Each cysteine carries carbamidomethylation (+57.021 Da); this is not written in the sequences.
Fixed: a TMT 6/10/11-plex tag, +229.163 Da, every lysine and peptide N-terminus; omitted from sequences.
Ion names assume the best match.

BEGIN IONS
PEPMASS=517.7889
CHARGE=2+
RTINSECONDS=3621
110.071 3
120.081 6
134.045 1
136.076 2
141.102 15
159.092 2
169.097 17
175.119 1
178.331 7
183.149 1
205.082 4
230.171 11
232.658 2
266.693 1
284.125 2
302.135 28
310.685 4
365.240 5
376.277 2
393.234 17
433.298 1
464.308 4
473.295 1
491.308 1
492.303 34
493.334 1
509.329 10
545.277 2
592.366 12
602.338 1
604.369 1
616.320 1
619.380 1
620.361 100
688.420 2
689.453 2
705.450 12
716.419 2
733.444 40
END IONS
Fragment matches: 134.045 y1+ +D, 205.082 y2+ +A, 302.135 y3+ +P, 393.234 b1+ +Y, 620.361 b4+ +AGV, 733.444 b5+ +L, 284.125 y3-H2O+, 365.240 a1+, 592.366 a4+, 705.450 a5+, 141.102 internal PA-CO, 169.097 internal PA, 136.076 immonium Y, 230.171 intact tag
Suggested sequence: YAGVLPAD
Est. probability: 99%
Calculated mass: 1033.5647 Da | Error: -1.4 ppm | Backbone bonds with an ion: 5 of 7 | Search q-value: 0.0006 | Protein match: A disintegrin and metalloproteinase with thrombospondin motifs 5 (ADAMTS5, Q9UNA0) | Species: Homo sapiens | Precursor neutral mass: 1033.563 Da | Peptide ends: one end was not made by the enzyme | Order not fixed by the main ion series: A2-V4

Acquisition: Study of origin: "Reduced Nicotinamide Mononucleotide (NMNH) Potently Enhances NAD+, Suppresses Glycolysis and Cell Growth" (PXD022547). Source species: Homo sapiens. Sample conditions: material: cultured cells. Protease for the digest: trypsin. How were the spectra acquired? On Orbitrap Fusion Lumos, using HCD.